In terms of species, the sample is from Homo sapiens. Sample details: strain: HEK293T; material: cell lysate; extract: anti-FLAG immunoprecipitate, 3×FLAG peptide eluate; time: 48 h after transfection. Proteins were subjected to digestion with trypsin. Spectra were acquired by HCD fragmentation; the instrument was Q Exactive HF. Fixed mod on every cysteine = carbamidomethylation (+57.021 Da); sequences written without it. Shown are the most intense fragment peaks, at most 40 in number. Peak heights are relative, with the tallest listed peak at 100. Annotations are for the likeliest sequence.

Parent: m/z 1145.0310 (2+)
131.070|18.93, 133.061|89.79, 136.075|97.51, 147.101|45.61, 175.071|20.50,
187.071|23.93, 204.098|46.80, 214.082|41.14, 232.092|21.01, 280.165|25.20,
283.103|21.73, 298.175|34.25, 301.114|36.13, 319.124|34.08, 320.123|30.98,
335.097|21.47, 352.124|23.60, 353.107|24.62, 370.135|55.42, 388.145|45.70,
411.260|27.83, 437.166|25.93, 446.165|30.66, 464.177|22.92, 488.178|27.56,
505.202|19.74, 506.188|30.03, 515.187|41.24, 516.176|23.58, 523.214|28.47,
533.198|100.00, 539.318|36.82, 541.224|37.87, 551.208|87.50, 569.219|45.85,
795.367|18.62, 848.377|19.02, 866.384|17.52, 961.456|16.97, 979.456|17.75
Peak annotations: none
Ranking: no reliable match